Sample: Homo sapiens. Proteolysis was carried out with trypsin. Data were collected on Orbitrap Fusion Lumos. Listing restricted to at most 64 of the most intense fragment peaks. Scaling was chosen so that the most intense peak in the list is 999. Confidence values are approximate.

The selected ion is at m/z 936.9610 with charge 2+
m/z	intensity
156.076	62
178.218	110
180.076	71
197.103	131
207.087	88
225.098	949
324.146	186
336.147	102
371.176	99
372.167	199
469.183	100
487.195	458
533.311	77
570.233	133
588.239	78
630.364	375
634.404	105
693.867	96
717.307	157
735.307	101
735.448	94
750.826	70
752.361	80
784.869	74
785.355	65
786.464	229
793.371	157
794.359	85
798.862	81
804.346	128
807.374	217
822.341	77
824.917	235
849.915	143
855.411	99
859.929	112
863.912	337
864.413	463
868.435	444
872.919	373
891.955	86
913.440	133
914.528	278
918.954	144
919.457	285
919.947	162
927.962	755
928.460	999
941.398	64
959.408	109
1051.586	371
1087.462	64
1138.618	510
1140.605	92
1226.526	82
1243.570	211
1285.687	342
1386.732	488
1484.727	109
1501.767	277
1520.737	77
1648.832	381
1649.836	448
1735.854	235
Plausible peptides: {"HSFDTFSHQRPC[+57.0215]LLK": 0.99}
Modifications: carbamidomethylation on C12
Molecular formula: C83H125N25O23S
Monoisotopic mass: 1871.9101 Da
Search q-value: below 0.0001
Protein match: Aldehyde dehydrogenase family 3 member A2 (ALDH3A2, P51648)
Organism: Homo sapiens
Precursor neutral mass: 1871.907 Da
Labelled peaks: 197.10 a2, 207.09 b2-H2O, 225.10 b2, 371.18 PC[+57.0215]L internal, 372.17 b3, 469.18 b4-H2O, 487.20 b4, 533.31 y4, 570.23 b5-H2O, 588.24 b5, 630.36 y5, 693.87 y11++, 717.31 b6-H2O, 735.31 b6, 750.83 b12++, 786.46 y6, 798.86 b13-NH3++, 807.37 b13++, 822.34 b7, 824.92 y13++, 859.93 y14-NH3++, 863.91 b14++, 864.41 b14++ 13C, 868.44 y14++, 914.53 y7, 927.96 precursor-H2O++, 928.46 precursor-NH3++, 941.40 b8-H2O, 959.41 b8, 1051.59 y8, 1087.46 b9, 1138.62 y9, 1226.53 b10-NH3, 1243.57 b10, 1285.69 y10, 1386.73 y11, 1484.73 y12-NH3, 1501.77 y12, 1648.83 y13, 1649.84 y13 13C, 1735.85 y14